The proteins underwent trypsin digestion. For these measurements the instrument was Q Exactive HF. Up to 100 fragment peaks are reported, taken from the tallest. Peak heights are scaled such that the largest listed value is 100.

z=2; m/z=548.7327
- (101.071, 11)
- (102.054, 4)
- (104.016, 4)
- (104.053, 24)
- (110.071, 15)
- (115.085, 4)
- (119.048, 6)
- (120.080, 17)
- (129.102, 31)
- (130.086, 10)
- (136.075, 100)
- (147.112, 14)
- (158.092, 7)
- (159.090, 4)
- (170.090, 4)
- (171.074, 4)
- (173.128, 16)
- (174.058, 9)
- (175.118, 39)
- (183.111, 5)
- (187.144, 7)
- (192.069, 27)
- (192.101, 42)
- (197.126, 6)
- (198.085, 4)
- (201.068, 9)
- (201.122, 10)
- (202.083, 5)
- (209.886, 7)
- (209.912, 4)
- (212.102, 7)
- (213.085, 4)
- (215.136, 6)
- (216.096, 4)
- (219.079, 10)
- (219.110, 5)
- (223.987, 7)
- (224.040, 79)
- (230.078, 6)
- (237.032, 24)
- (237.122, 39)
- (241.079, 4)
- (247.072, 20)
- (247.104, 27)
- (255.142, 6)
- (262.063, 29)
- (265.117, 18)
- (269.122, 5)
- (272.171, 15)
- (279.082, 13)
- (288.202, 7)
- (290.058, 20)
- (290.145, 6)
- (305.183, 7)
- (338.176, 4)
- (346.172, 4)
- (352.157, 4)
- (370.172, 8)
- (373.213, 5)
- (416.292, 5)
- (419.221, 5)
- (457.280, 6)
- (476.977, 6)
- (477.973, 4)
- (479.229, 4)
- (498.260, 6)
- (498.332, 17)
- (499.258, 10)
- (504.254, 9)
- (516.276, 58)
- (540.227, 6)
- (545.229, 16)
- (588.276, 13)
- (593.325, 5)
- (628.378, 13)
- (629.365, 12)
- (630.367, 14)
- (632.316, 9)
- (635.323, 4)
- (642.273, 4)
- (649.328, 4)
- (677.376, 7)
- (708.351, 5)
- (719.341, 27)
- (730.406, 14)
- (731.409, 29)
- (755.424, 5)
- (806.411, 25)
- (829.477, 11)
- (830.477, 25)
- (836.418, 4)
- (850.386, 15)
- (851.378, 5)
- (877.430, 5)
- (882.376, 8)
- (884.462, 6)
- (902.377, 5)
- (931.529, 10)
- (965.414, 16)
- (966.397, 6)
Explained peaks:
y1: 175.12
y2: 272.17
y3: 373.21
y4: 504.25
y5: 632.32
y6: 719.34
y7: 850.39
y8: 965.41
b2: 247.07
y1-NH3: 158.09
y2-NH3: 255.14
a2: 219.08
immonium Q: 101.07
immonium M: 104.05
Ranked matches:
1. MDMSQMTPR	firm
Modifications: none
Theoretical neutral mass: 1095.4511 Da
Explained intensity: 16%
Cleavages seen: 8 of 8
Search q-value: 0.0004
Observed mass: 1095.451 Da